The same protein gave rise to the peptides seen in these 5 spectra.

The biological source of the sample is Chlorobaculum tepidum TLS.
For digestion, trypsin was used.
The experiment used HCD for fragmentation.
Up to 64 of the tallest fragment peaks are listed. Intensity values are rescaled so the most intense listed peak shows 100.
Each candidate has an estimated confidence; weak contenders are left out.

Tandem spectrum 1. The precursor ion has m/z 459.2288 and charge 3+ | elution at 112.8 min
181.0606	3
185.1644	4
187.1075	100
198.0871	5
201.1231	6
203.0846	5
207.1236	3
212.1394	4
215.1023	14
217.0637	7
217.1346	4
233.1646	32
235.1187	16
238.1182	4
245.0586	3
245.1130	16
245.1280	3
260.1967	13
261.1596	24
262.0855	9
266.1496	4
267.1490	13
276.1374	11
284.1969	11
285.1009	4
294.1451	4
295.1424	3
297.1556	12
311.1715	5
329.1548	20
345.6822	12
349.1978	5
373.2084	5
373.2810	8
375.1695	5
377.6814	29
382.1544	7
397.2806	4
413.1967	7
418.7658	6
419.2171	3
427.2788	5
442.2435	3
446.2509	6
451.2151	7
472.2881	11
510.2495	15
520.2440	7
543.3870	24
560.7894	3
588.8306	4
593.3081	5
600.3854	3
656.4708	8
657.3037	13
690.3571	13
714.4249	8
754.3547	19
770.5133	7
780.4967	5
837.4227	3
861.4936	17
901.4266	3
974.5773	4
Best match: DVIFFPHM[Oxidation]KPE (firm)
Peaks accounted for: 245.1130 (y2), 373.2084 (y3), 187.1075 (y3++), 520.2440 (y4), 657.3037 (y5), 329.1548 (y5++), 754.3547 (y6), 377.6814 (y6++), 901.4266 (y7), 451.2151 (y7++), 215.1023 (b2), 593.3081 (y5-CH4SO), 297.1556 (y5-CH4SO++), 690.3571 (y6-CH4SO), 345.6822 (y6-CH4SO++), 837.4227 (y7-CH4SO), 419.2171 (y7-CH4SO++), 382.1544 (int PHM[Oxidation]), 413.1967 (int HM[Oxidation]K), 510.2495 (int PHM[Oxidation]K)

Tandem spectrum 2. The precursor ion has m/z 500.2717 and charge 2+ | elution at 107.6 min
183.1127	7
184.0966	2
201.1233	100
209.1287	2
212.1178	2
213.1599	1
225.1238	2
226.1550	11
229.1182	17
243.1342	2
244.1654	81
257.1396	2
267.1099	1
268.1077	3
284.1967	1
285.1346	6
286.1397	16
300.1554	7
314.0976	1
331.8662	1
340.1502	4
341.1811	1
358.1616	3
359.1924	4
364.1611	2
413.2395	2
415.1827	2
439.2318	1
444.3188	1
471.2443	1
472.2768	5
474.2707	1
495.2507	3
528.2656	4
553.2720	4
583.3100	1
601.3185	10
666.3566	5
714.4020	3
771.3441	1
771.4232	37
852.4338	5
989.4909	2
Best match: DLGLELDPK (firm)
Peaks accounted for: 244.1654 (y2), 359.1924 (y3), 472.2768 (y4), 601.3185 (y5), 714.4020 (y6), 771.4232 (y7), 229.1182 (b2), 286.1397 (b3), 528.2656 (b5), 226.1550 (y2-H2O), 341.1811 (y3-H2O), 583.3100 (y5-H2O), 201.1233 (a2), 225.1238 (int LE-H2O), 243.1342 (int LE), 284.1967 (int LGL), 300.1554 (int GLE), 340.1502 (int ELD-H2O), 358.1616 (int ELD), 413.2395 (int LGLE), 471.2443 (int LELD)
Likely also present: FHPEHWINTYR (3+), giving 285.1346 (b2), 439.2318 (y3), 553.2720 (y4), 666.3566 (y5), 852.4338 (y6), 989.4909 (y7)

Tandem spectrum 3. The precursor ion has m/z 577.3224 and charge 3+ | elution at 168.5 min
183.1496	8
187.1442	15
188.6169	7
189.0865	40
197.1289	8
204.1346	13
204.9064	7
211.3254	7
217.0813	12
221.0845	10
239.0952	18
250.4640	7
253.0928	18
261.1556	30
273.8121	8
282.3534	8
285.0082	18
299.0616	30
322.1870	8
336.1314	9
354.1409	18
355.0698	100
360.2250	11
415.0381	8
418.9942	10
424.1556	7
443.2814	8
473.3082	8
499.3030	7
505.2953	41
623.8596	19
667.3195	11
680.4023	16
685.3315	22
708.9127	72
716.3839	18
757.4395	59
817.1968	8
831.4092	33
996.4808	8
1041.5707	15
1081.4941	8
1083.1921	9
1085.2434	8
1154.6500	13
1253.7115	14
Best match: SEPGLVERFELIVGGK (firm)
Peaks accounted for: 204.1346 (y2), 261.1556 (y3), 360.2250 (y4), 473.3082 (y5), 623.8596 (y11++), 680.4023 (y12++), 708.9127 (y13++), 757.4395 (y14++), 505.2953 (y14+++), 217.0813 (b2), 189.0865 (a2)

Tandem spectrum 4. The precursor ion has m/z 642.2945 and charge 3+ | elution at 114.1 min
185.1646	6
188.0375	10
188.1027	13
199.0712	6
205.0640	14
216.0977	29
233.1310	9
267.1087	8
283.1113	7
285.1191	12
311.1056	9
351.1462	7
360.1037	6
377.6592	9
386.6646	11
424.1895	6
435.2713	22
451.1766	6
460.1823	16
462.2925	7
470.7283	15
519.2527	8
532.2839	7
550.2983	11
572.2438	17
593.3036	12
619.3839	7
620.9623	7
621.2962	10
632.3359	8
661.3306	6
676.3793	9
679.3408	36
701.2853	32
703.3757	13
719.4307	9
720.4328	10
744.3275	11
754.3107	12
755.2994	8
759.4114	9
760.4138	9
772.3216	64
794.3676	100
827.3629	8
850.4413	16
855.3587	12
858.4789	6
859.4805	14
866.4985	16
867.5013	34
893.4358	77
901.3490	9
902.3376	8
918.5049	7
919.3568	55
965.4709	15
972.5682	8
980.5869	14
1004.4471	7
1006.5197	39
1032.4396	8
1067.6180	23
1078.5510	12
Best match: QRGDDEAM[Oxidation]IVDEDFLR (firm)
Peaks accounted for: 435.2713 (y3), 550.2983 (y4), 679.3408 (y5), 794.3676 (y6), 893.4358 (y7), 1006.5197 (y8), 572.2438 (b5), 701.2853 (b6), 351.1462 (b6++), 772.3216 (b7), 386.6646 (b7++), 919.3568 (b8), 460.1823 (b8++), 1032.4396 (b9), 532.2839 (y4-H2O), 661.3306 (y5-H2O), 754.3107 (b7-H2O), 755.2994 (b7-NH3), 377.6592 (b7-H2O++), 855.3587 (b8-CH4SO), 901.3490 (b8-H2O), 902.3376 (b8-NH3), 451.1766 (b8-H2O++), 744.3275 (a7), 1004.4471 (a9), 620.9623 (precursor-CH4SO+++), 360.1037 (int DDE), 621.2962 (precursor-CH4SO+++ isotope)

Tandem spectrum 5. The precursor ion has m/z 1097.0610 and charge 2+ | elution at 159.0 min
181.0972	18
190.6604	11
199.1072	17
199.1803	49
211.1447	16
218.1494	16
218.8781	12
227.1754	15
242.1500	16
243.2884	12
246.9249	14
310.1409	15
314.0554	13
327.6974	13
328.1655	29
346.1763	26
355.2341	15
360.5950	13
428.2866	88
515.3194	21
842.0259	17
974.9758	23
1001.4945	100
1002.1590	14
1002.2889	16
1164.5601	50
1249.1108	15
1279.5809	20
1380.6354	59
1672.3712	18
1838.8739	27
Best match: LIQPTFITDYPEEMSPLAK (firm)
Peaks accounted for: 218.1494 (y2), 428.2866 (y4), 515.3194 (y5), 1001.4945 (y9), 1164.5601 (y10), 1279.5809 (y11), 1380.6354 (y12), 1838.8739 (y16), 227.1754 (b2), 355.2341 (b3), 974.9758 (y17-H2O++), 199.1803 (a2), 181.0972 (int PT-H2O), 199.1072 (int PT), 211.1447 (int PL), 242.1500 (int IQ), 328.1655 (int PTF-H2O), 346.1763 (int PTF)

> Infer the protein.
Lysine--tRNA ligase (lysS, Q8KCM7).

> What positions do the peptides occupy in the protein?
DLGLELDPK (364-372), LIQPTFITDYPEEMSPLAK (391-409), SEPGLVERFELIVGGK (413-428), QRGDDEAMIVDEDFLR (455-470), DVIFFPHMKPE (501-511).

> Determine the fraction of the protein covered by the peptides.
Sequence coverage is 14% (71 of 511 residues).